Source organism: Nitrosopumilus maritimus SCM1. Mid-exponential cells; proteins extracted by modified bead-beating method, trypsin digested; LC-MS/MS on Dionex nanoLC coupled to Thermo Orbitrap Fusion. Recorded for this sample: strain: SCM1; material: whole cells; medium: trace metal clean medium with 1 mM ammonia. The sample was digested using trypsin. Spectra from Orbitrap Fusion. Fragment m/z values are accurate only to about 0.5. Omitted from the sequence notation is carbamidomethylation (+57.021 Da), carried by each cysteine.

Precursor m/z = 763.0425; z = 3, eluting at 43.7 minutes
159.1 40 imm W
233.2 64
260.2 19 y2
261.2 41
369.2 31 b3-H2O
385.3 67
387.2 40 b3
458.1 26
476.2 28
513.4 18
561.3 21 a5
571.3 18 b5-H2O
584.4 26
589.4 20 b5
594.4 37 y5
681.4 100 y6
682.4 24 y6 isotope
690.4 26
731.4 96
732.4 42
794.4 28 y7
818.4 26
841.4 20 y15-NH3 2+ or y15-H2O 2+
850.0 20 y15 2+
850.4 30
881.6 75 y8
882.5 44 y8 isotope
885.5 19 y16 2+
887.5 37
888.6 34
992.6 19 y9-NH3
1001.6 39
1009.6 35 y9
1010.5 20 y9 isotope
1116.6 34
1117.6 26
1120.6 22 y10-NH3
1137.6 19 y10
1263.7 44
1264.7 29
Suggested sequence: LSWMAPSETFQQSISGYNIK (99%)
Error: +2.9 ppm; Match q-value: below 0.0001; From protein: Fibronectin type III domain protein (Nmar_1047, A9A3L1); Organism: Nitrosopumilus maritimus; Order taken from the database: L1-W3, P6-F10, G16-N18, I19-K20